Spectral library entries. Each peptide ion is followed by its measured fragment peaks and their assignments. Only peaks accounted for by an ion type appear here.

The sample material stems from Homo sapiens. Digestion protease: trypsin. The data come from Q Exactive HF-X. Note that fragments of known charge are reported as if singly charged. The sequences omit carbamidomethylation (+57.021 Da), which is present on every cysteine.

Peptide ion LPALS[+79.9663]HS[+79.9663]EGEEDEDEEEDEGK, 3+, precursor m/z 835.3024
204.13 | 45 "y2"
211.14 | 34 "b2"
282.18 | 22 "b3"
315.17 | 28 "y3-H2O"
333.18 | 41 "y3"
356.11 | 23 "internal EED-H2O"
374.12 | 25 "internal EED"
448.20 | 47 "y4"
577.25 | 45 "y5"
699.33 | 21 "b6"
706.29 | 49 "y6"
1061.40 | 31 "y9-H2O"
1079.41 | 50 "y9"
1083.45 | 37 "b10-H3PO4"
1194.43 | 100 "y10"
1323.48 | 37 "y11"
1327.53 | 47 "b12-H3PO4"
Assignment confidence: firm